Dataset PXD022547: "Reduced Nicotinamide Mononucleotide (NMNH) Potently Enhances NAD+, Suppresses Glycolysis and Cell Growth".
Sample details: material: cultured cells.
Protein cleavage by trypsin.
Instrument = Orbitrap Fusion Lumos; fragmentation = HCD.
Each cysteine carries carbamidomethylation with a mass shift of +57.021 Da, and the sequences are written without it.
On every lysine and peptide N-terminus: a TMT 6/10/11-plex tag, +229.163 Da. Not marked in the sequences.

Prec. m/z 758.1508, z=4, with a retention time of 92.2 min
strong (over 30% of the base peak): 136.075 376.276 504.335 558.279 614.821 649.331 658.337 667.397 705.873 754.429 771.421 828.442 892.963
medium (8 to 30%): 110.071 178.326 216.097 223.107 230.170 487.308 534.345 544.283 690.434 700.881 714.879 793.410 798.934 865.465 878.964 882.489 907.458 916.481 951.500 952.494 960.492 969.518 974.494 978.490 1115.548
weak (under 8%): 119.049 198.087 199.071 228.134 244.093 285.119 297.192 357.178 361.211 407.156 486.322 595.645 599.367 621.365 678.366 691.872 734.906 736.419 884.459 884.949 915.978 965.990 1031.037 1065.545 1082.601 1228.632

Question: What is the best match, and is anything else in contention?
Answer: MFLGDNAHLSIINEYLSQSYQK
Chance of being right: 0.99

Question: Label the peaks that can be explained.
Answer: Imm-H at 110.071, Imm-Y at 136.075, internal-SQ-H2O at 198.087, internal-SQ at 216.097, internal-IN at 228.134, intact tag at 230.170, internal-NE at 244.093, internal-INE at 357.178, b1 at 361.211, y1 at 376.276, internal-NEY at 407.156, y2-H2O at 486.322, y2-NH3 at 487.308, y2 at 504.335, b8++ at 558.279, b9++ at 614.821, b3 at 621.365, b10-H2O++ at 649.331, b10++ at 658.337, y3 at 667.397, b11-H2O++ at 705.873, b11++ at 714.879, y4-H2O at 736.419, y4 at 754.429, b12++ at 771.421, b5 at 793.410, b13++ at 828.442, y5-NH3 at 865.465, y5 at 882.489, b14++ at 892.963, b6 at 907.458, y6-H2O at 951.500, y6-NH3 at 952.494, b15-NH3++ at 965.990, y6 at 969.518, b15++ at 974.494, b7 at 978.490, b16++ at 1031.037, b17-H2O++ at 1065.545, y7 at 1082.601, b8 at 1115.548, b9 at 1228.632

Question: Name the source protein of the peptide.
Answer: Ras GTPase-activating-like protein IQGAP1 (IQGAP1, P46940), residues 1240 to 1261.

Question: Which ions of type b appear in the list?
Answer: b1, b3, b5, b6, b7, b8, b9, b10, b11, b12, b13, b14, b15 and b16.

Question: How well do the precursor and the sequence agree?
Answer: A theoretical m/z of 758.1506 puts the error at +0.2 ppm.